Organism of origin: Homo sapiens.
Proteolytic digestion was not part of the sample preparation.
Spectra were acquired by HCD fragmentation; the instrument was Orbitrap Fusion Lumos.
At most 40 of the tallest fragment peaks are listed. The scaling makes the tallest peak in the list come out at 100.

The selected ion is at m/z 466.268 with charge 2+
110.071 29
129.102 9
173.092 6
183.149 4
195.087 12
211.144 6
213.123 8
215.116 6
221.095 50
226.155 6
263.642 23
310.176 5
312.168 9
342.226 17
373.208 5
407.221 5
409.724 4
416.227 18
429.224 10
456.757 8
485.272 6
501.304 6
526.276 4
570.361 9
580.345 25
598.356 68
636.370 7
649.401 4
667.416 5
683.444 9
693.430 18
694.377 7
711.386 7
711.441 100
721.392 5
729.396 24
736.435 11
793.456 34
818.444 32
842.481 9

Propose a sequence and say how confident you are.
IPKGTTIMA [secure]

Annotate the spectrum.
183.149 a2 | 211.144 b2 | 221.095 y2 | 226.155 internal PK | 373.208 internal GTTI | 409.724 y8++ | 485.272 internal PKGTT | 570.361 a6 | 580.345 b6-H2O | 598.356 b6 | 683.444 a7 | 693.430 b7-H2O | 711.441 b7 | 721.392 y7 | 818.444 y8 | 842.481 b8